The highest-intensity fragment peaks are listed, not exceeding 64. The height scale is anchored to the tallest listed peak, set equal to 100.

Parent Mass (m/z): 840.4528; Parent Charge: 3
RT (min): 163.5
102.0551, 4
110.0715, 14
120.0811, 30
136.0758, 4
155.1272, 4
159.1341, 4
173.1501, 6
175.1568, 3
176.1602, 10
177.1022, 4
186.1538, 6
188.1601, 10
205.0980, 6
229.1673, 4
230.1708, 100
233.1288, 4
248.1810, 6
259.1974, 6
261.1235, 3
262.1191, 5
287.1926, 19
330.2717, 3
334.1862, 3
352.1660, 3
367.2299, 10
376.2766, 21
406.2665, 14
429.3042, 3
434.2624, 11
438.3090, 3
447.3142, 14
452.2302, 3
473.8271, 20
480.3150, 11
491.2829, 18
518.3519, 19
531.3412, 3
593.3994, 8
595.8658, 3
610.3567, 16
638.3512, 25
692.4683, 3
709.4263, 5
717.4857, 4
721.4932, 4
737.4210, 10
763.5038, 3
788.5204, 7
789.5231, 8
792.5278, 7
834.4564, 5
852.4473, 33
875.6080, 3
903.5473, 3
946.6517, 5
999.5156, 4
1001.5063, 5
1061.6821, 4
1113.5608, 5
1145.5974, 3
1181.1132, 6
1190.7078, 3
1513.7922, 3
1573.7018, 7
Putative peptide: [+229.1629]-GFGFVDFNSEEDAK[+229.1629]AAK[+229.1629] 99%
Calculated monoisotopic mass: 2518.3312 Da | Precursor error: +2.1 ppm | Matched intensity: 72% | Cleavages seen: 15 of 16 | Protein: Nucleolin (Ncl, P09405) | Species: Mus musculus
Fragment annotation: 102.06 = Imm-E, 120.08 = Imm-F, 177.10 = FG-CO internal, 205.10 = FG internal, 230.17 = tag ion, 259.20 = a1, 262.12 = FN internal, 287.19 = b1, 352.17 = FGF internal, 376.28 = y1, 406.27 = a2, 429.30 = y2-H2O, 434.26 = b2, 438.31 = y4 2+, 447.31 = y2, 473.83 = y5 2+, 491.28 = b3, 518.35 = y3, 531.34 = y6 2+, 595.87 = y7 2+, 610.36 = a4, 638.35 = b4, 709.43 = a5, 737.42 = b5, 834.46 = y11 2+, 852.45 = b6, 875.61 = y4, 946.65 = y5, 999.52 = b7, 1001.51 = b14 2+, 1061.68 = y6, 1113.56 = b8, 1190.71 = y7, 1573.70 = b12

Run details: The analysed material came from Mus musculus. Conditions of this sample: strain: C3H/10T1/2; material: cell lysate; extract: 4xS1m aptamer RNA pulldown, RNase A eluate. Enzyme used for proteolysis: trypsin. MS2 spectra: HCD, acquired on LTQ Orbitrap Elite.